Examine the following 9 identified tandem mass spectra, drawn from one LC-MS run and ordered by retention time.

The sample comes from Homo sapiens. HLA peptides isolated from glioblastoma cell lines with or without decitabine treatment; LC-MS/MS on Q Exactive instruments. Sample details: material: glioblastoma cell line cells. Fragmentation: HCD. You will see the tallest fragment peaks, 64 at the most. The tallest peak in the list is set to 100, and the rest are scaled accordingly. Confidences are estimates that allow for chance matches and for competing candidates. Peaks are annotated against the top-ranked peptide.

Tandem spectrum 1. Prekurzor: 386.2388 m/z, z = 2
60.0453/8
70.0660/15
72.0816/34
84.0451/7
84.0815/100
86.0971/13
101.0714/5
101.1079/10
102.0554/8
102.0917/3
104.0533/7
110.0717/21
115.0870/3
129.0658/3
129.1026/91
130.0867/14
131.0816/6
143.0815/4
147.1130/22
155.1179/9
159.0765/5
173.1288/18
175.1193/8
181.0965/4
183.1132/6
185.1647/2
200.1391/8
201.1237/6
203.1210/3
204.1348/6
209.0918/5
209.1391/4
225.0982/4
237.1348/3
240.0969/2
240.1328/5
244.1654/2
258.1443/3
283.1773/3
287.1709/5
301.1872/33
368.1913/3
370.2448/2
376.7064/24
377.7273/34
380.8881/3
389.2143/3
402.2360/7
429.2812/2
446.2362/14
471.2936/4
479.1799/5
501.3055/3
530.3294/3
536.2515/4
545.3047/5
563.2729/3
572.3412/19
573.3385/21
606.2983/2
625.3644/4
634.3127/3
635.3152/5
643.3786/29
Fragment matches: 70.0660 imm. P | 72.0816 imm. V | 84.0815 imm. K-17 | 101.1079 a1 | 129.1026 y1-18 | 130.0867 y1-17 | 147.1130 y1 | 183.1132 b2-17 | 200.1391 b2 | 204.1348 y2 | 283.1773 y3-18 | 301.1872 y3 | 370.2448 b4 | 377.7273 parent-17^2 | 402.2360 y4 | 471.2936 b5 | 501.3055 y5 | 572.3412 y6 | 625.3644 b7 | 643.3786 y7
Suggested sequence: KAAVTPGK - high
Calculated mass: 770.4650 Da | Share of listed intensity explained: 62%

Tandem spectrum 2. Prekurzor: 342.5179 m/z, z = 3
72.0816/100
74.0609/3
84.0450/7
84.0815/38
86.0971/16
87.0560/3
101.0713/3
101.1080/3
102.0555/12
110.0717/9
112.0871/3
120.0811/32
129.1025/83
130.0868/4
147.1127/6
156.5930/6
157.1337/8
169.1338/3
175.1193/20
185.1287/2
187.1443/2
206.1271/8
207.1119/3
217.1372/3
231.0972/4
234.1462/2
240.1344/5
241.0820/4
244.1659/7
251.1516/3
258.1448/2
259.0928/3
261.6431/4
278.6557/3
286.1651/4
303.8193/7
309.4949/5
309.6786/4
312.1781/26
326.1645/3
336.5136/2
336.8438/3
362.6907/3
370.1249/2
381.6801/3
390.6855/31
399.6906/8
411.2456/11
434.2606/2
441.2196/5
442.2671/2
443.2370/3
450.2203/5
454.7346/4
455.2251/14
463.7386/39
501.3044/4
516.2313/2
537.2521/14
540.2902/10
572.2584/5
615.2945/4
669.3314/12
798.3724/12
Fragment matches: 72.0816 imm. V | 84.0450 imm. E-18 | 84.0815 imm. K-17 | 101.1080 imm. K | 102.0555 imm. E | 110.0717 imm. H | 112.0871 imm. R-17 | 156.5930 y2^2 | 175.1193 y1 | 206.1271 y3^2 | 231.0972 internal EE-28 | 240.1344 internal KE-18 | 241.0820 internal EE-18 | 258.1448 internal KE | 259.0928 internal EE | 261.6431 y4-18^2 | 309.4949 y7^3 | 312.1781 y2 | 326.1645 y5-18^2 | 336.5136 parent-18^3 | 336.8438 parent-17^3 | 390.6855 y6-18^2 | 399.6906 y6^2 | 411.2456 y3 | 454.7346 y7-18^2 | 455.2251 y7-17^2 | 463.7386 y7^2 | 516.2313 internal KEEE | 540.2902 y4 | 615.2945 b5 | 669.3314 y5 | 798.3724 y6
Suggested sequence: VKEEEVHR - very high
Calculated mass: 1024.5302 Da | Share of listed intensity explained: 62%

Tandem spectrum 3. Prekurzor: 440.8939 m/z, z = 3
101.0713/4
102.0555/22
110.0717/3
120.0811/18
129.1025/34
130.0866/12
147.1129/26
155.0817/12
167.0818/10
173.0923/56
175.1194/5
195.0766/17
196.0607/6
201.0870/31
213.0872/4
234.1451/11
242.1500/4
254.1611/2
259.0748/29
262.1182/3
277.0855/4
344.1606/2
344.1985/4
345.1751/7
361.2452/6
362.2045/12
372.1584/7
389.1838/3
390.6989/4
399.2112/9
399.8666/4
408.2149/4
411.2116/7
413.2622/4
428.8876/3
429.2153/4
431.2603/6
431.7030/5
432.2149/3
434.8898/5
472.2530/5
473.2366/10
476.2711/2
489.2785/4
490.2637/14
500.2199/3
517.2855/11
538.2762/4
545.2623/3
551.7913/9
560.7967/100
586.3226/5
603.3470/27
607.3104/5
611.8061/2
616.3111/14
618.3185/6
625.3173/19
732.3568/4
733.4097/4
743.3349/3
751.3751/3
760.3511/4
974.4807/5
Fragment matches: 102.0555 imm. E | 129.1025 y1-18 | 130.0866 y1-17 | 147.1129 y1 | 173.0923 a2 | 201.0870 b2 | 345.1751 internal KDT | 361.2452 y3 | 431.2603 y7^2 | 434.8898 parent-18^3 | 476.2711 y4 | 517.2855 y9^2 | 551.7913 y10-18^2 | 560.7967 y10^2 | 616.3111 y11-18^2 | 625.3173 y11^2 | 733.4097 y6
Suggested sequence: AESGDKEKDTLK - very high
Calculated mass: 1319.6569 Da | Share of listed intensity explained: 54%

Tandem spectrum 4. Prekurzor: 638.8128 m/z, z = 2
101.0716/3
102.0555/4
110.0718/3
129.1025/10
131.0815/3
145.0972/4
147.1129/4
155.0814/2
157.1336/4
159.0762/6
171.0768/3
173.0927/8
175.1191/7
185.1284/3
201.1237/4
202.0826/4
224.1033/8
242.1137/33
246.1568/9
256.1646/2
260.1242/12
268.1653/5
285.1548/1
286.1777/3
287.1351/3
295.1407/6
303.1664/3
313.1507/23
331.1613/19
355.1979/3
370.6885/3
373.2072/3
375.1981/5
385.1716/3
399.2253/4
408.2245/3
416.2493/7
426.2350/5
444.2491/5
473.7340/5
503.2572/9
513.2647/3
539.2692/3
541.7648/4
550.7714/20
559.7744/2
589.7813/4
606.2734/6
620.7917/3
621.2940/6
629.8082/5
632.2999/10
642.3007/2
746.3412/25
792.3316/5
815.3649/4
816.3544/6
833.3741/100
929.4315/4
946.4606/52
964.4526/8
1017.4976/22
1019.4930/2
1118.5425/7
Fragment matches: 101.0716 imm. Q | 102.0555 imm. E | 131.0815 a2 | 145.0972 internal TA-28 | 155.0814 internal TA-18 | 157.1336 internal AL-28 | 159.0762 b2 | 173.0927 internal TA | 175.1191 y1 | 185.1284 internal AL | 201.1237 internal LS | 202.0826 internal SN | 242.1137 b3-18 | 246.1568 y2 | 260.1242 b3 | 268.1653 internal TAL-18 | 286.1777 internal TAL | 303.1664 a4 | 313.1507 b4-18 | 331.1613 b4 | 373.2072 internal STAL | 375.1981 y3 | 416.2493 a5 | 426.2350 b5-18 | 444.2491 b5 | 473.7340 y8^2 | 503.2572 y4 | 513.2647 b6-18 | 550.7714 y10-18^2 | 559.7744 y10^2 | 629.8082 parent-18^2 | 632.2999 y5 | 746.3412 y6 | 815.3649 y7-18 | 816.3544 y7-17 | 833.3741 y7 | 929.4315 y8-17 | 946.4606 y8 | 1017.4976 y9 | 1118.5425 y10
Suggested sequence: ASTALSNEQQ[+0.9840]AR - high
Calculated mass: 1275.6055 Da | Share of listed intensity explained: 83%

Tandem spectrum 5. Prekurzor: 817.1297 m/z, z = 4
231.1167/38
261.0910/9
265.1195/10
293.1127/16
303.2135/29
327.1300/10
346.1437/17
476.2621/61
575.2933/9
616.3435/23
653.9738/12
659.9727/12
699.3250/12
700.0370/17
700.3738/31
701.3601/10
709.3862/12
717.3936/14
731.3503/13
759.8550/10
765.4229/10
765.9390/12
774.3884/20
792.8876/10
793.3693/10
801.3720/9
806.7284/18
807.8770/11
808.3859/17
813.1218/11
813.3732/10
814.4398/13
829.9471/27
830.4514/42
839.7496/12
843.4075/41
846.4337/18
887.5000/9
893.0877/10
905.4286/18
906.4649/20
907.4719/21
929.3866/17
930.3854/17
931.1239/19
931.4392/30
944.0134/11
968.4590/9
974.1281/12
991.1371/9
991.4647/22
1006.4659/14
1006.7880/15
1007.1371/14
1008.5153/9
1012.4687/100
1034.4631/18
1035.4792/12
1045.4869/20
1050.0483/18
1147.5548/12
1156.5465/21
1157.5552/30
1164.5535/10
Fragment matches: 231.1167 b2 | 303.2135 y2 | 346.1437 b3 | 616.3435 y5 | 717.3936 y6 | 759.8550 y13-18^2 | 806.7284 y21^3 | 808.3859 y14-18^2 | 839.7496 y22^3 | 846.4337 y7 | 893.0877 y23^3 | 974.1281 y25^3 | 1012.4687 y26^3 | 1045.4869 y27^3
Suggested sequence: MVDENC[+57.0215]VGFDHTVKPVSDM[+15.9949]ELETPTDKR - high
Calculated mass: 3264.4737 Da | Share of listed intensity explained: 29%

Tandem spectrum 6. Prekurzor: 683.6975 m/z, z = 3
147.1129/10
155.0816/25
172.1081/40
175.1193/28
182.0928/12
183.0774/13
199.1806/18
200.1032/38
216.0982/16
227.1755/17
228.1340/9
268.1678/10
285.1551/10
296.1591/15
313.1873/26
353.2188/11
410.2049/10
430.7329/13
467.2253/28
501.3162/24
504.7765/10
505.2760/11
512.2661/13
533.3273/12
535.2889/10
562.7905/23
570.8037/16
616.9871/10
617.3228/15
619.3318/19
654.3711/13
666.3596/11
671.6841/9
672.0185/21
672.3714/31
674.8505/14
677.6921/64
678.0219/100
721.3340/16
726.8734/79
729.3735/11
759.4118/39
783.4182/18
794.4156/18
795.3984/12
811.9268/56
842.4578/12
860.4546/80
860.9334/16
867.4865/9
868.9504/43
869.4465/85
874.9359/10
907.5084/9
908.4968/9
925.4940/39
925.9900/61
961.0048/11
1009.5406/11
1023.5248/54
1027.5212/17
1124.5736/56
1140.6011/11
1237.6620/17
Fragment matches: 172.1081 a2 | 175.1193 y1 | 182.0928 b2-18 | 183.0774 b2-17 | 200.1032 b2 | 216.0982 internal SQ | 228.1340 internal LN | 285.1551 internal LNG | 296.1591 b3-17 | 313.1873 b3 | 410.2049 b4-17 | 430.7329 y8^2 | 467.2253 b5-17 | 501.3162 y4 | 512.2661 y9^2 | 562.7905 y10^2 | 619.3318 y11^2 | 654.3711 y6-18 | 666.3596 b7-18 | 672.3714 y6 | 674.8505 y12-17^2 | 677.6921 parent-18^3 | 678.0219 parent-17^3 | 726.8734 y13^2 | 759.4118 y7 | 783.4182 y14^2 | 794.4156 b8-18 | 795.3984 b8-17 | 811.9268 y15^2 | 842.4578 y8-18 | 860.4546 y8 | 868.9504 y16^2 | 869.4465 y16^2 iso1 | 907.5084 b9-18 | 908.4968 b9-17 | 961.0048 y18^2 | 1009.5406 b10-17 | 1023.5248 y9 | 1124.5736 y10 | 1237.6620 y11
Suggested sequence: QALNGLSQLTYTSGNPTKR - very high
Calculated mass: 2048.0651 Da | Share of listed intensity explained: 75%

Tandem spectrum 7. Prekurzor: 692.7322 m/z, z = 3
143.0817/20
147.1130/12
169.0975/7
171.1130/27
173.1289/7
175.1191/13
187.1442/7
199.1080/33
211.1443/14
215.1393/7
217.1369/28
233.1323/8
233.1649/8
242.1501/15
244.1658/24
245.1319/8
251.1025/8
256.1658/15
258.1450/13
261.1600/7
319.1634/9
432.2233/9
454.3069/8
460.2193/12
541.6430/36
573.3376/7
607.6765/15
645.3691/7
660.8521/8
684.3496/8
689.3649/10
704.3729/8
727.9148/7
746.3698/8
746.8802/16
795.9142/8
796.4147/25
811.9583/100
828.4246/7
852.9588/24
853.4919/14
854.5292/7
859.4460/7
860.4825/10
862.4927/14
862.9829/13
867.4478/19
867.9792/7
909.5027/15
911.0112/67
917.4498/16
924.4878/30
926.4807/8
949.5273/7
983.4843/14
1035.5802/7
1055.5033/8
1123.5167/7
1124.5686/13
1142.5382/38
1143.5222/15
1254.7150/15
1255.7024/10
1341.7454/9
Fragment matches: 143.0817 b2 | 147.1130 y1 | 256.1658 b3 | 607.6765 y17^3 | 645.3691 y18^3 | 727.9148 y13^2 | 811.9583 y15^2 | 862.4927 y16^2 | 911.0112 y17^2 | 1254.7150 y11 | 1341.7454 y12
Suggested sequence: AALPTPALSPEDKAVLQNLK - high
Calculated mass: 2075.1627 Da | Share of listed intensity explained: 29%

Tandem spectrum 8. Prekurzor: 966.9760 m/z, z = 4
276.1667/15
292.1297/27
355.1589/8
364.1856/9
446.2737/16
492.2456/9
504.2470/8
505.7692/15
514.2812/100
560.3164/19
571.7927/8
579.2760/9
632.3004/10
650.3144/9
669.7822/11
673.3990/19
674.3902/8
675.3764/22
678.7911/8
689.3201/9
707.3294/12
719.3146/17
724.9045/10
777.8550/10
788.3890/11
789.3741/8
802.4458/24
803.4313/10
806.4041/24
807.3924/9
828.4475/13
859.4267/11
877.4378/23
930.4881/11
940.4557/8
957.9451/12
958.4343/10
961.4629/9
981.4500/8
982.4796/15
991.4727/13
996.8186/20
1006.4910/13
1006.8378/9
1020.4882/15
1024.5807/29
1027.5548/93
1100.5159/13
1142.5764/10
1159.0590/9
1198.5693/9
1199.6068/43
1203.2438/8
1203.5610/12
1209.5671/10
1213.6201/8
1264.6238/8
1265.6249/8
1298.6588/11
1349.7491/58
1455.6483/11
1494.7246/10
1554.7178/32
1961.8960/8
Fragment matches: 276.1667 y2 | 292.1297 internal YQ | 355.1589 internal PQE | 364.1856 b3 | 446.2737 y4 | 492.2456 b4 | 505.7692 y9-17^2 | 514.2812 y9^2 | 560.3164 y5 | 571.7927 y10^2 | 579.2760 b5 | 632.3004 b6-18 | 650.3144 b6 | 673.3990 y6 | 689.3201 b7-18 | 707.3294 b7 | 788.3890 b8-18 | 789.3741 b8-17 | 802.4458 y7 | 806.4041 b8 | 859.4267 b9-18 | 877.4378 b9 | 930.4881 y8 | 996.8186 y27^3 | 1020.4882 y28^3 | 1027.5548 y9 | 1142.5764 y10 | 1198.5693 b23^2 | 1199.6068 y11 | 1264.6238 y23^2 | 1298.6588 y12 | 1494.7246 y27^2
Suggested sequence: SLYQSAGVAPESFEYIEAHGTGTK[+43.0058]VGDPQELNGITR - very high
Calculated mass: 3863.8602 Da | Share of listed intensity explained: 59%

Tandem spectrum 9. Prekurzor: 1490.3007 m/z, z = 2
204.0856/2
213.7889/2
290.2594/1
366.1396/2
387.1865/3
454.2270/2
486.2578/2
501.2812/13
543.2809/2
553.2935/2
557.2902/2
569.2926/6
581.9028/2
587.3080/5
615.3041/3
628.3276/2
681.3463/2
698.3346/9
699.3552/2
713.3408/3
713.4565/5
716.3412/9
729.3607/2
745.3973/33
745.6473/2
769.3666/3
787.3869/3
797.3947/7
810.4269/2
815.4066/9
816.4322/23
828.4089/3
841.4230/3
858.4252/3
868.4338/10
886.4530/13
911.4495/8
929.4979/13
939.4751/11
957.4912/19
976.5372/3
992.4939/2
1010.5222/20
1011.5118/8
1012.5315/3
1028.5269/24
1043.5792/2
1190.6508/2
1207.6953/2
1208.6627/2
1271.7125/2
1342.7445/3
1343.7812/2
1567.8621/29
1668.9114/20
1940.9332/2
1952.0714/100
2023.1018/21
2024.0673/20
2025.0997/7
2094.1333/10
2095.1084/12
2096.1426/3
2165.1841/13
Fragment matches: 387.1865 internal ESGL | 501.2812 y4 | 569.2926 b6-18 | 587.3080 b6 | 698.3346 b7-18 | 716.3412 b7 | 745.3973 y6 | 797.3947 b8-18 | 815.4066 b8 | 816.4322 y7 | 868.4338 b9-18 | 886.4530 b9 | 929.4979 a10 | 939.4751 b10-18 | 957.4912 b10 | 976.5372 y19^2 | 1010.5222 b11-18 | 1028.5269 b11 | 1271.7125 y12 | 1342.7445 y13 | 1567.8621 y15 | 1668.9114 y16 | 1952.0714 y19 | 2023.1018 y20 | 2094.1333 y21 | 2165.1841 y22
Suggested sequence: TVESGLEVAAAPSVTPQAGTALLAPFPTQR - high
Calculated mass: 2978.5713 Da | Share of listed intensity explained: 76%